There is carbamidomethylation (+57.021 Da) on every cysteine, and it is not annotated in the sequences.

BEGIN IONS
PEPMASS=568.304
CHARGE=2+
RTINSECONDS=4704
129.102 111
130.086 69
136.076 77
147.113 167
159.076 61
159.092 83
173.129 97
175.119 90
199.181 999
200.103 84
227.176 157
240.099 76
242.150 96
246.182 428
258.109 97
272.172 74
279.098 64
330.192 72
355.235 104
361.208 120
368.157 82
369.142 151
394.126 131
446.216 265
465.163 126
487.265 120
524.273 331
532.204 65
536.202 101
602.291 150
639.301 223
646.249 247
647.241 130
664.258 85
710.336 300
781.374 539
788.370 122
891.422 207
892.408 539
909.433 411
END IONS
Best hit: LIQAADYDVK, probability 0.99
Theoretical neutral mass: 1134.5921 Da | Backbone bonds with an ion: 8 of 9 | Taxon: Mycobacterium tuberculosis | Precursor neutral mass: 1134.593 Da
Ions assigned:
a2	199.18
y7	781.37
y8-NH3	892.41
y2	246.18
y8	909.43
y4	524.27
y6	710.34
y8-H2O++	446.22
y5	639.30
y8-H2O	891.42
y1	147.11
b2	227.18
int. DYD	394.13
int. ADYD	465.16
y3	361.21
y1-H2O	129.10
b3	355.24
int. AAD	258.11
int. IQ	242.15
int. QA	200.10
imm Y	136.08
y1-NH3	130.09
int. DY	279.10

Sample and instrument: Sample from Mycobacterium tuberculosis H37Rv. Protein digestion was performed with trypsin. Which instrument? Orbitrap Eclipse.